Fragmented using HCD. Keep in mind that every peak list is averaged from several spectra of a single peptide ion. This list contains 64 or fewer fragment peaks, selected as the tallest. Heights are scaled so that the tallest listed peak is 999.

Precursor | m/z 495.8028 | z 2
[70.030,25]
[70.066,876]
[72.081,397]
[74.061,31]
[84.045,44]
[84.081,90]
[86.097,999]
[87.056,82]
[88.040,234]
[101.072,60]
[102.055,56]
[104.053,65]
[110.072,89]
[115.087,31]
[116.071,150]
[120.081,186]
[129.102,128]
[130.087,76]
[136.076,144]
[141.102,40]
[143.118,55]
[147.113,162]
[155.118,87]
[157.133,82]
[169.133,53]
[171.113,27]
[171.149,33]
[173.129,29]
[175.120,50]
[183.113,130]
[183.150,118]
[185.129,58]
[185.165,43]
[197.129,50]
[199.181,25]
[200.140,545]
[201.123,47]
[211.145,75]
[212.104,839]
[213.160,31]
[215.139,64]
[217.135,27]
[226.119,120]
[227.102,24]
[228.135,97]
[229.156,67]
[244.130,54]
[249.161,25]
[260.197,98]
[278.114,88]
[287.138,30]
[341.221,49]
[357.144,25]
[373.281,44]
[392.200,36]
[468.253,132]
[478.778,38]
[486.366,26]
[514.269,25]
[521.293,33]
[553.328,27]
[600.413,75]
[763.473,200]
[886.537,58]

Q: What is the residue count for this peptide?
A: 8 amino acid residues.

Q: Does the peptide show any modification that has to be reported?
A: None to report.

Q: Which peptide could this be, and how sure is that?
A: NLYNLLIK - 0.99

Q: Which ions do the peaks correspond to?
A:
immonium K-NH3	84.08
immonium L/I	86.10
a1+	87.06
y1-H2O+	129.10
y1-NH3+	130.09
immonium Y	136.08
y1+	147.11
a2+	200.14
b2+	228.14
y2+	260.20
int. NLL	341.22
y3+	373.28
y4+	486.37
y5+	600.41
y6+	763.47

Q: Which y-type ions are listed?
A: y1, y2, y3, y4, y5 and y6.

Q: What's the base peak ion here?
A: m/z 86.097 is immonium L/I: the immonium ion of leucine or isoleucine.